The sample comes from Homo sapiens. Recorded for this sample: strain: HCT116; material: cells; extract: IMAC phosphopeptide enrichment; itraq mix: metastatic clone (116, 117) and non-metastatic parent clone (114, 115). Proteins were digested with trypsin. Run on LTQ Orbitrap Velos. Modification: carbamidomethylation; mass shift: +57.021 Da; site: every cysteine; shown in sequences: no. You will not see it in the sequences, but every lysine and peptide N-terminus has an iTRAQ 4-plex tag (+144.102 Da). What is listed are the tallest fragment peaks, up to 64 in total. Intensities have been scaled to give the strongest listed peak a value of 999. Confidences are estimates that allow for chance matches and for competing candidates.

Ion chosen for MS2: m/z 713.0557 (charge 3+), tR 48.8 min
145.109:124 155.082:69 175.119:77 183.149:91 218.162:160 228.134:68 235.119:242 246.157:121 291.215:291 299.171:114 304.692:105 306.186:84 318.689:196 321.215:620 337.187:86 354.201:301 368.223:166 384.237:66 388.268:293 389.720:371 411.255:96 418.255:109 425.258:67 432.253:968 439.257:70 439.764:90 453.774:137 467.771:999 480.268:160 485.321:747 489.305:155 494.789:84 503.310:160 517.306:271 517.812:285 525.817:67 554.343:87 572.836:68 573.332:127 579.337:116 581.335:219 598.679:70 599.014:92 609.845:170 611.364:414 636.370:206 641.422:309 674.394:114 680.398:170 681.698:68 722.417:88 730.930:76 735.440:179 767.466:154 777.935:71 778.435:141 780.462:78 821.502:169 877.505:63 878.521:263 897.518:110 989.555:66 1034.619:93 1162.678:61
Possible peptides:
  RTPHVQAVQGPLGS[Phospho]PPK	0.90
Bonds covered: 10 of 16
Matched peaks: 145.11 [cleaved tag]; 155.08 [internal GP]; 228.13 [internal VQ]; 235.12 [internal PH]; 291.22 [y1]; 299.17 [internal VQA]; 306.19 [y5-H3PO4++]; 318.69 [b4++]; 368.22 [b5++]; 388.27 [y2]; 411.26 [y7-H3PO4++]; 432.25 [b6++]; 439.76 [y8-H3PO4++]; 467.77 [b7++]; 485.32 [y3]; 517.31 [b8++]; 517.81 [b8++ M+1]; 554.34 [y4-H3PO4]; 581.34 [b9++]; 609.85 [b10++]; 611.36 [y5-H3PO4]; 636.37 [b4]; 680.40 [prec-H3PO4+++]; 735.44 [b5]; 777.94 [b14-H3PO4++]; 821.50 [y7-H3PO4]; 878.52 [y8-H3PO4]